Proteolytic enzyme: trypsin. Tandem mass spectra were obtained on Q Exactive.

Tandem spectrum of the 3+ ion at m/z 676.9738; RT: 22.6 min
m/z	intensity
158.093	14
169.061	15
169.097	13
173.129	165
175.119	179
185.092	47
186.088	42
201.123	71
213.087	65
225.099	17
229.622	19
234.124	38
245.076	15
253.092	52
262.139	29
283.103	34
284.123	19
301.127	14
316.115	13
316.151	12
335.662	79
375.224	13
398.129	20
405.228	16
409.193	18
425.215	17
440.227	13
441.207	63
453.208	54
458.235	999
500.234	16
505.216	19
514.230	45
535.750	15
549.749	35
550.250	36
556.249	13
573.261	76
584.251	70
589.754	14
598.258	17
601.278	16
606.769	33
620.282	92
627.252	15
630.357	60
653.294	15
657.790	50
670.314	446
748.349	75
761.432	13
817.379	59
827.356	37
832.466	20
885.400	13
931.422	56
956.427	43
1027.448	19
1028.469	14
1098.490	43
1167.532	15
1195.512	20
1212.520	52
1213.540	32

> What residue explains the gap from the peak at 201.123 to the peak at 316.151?
Here the gap is 115.028, a match for aspartate (D) with its residue mass of 115.027.

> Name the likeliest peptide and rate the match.
TVDHMKDEAANFPDPADR (0.99)

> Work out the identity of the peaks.
y(1)-NH3+ (158.093); int PA (169.097); a(2)+ (173.129); y(1)+ (175.119); int PD-CO (185.092); int AN (186.088); b(2)+ (201.123); int PD (213.087); int DH-CO (225.099); y(4)++ (229.622); int DE (245.076); int DH (253.092); int DPA (284.123); int DEA (316.115); b(3)+ (316.151); y(6)++ (335.662); y(7)++ (409.193); a(4)+ (425.215); y(4)-H2O+ (440.227); y(4)-NH3+ (441.207); b(4)+ (453.208); y(4)+ (458.235); b(9)-H2O++ (505.216); b(9)++ (514.230); b(10)++ (549.749); b(10)++ isotope (550.250); y(5)+ (573.261); b(5)+ (584.251); b(11)-NH3++ (598.258); b(11)++ (606.769); y(6)-NH3+ (653.294); y(6)+ (670.314); y(7)+ (817.379); y(8)+ (931.422); b(8)+ (956.427); b(9)+ (1027.448); b(10)+ (1098.490); b(11)-NH3+ (1195.512); b(11)+ (1212.520)